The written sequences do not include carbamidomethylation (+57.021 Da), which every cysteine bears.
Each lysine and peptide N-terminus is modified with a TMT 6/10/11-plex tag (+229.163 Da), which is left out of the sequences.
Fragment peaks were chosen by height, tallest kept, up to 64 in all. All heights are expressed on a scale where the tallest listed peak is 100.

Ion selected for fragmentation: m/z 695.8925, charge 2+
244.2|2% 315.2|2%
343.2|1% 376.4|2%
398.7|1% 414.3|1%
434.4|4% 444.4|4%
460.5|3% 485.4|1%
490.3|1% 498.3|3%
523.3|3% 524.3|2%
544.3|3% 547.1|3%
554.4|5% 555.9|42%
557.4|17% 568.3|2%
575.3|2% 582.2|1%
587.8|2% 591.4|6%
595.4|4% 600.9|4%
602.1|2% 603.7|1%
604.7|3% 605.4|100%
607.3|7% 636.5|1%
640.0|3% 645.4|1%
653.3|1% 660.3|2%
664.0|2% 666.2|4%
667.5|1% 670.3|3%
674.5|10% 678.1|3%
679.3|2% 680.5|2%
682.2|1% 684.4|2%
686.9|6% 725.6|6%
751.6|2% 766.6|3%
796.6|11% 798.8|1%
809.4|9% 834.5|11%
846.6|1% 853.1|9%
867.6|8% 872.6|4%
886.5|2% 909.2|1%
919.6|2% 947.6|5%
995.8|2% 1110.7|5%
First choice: TILPAAAQDVY
ID confidence: almost certain
Monoisotopic mass: 1389.7707 Da
Precursor error: -0.2 ppm
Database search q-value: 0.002
Species: Homo sapiens
Measured neutral mass: 1389.770 Da
Ions assigned: b2 444.4; y4 524.3; b3 557.4; y5 595.4; b5 725.6; b6 796.6; y8 834.5; b7 867.6; y9 947.6; b8 995.8; b9 1110.7

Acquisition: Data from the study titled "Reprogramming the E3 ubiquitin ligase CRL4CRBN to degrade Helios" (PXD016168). The sample was taken from Homo sapiens. Cleaved with trypsin. Fragmentation: CID; instrument: Orbitrap Fusion Lumos. Fragment tolerance: 0.5 m/z.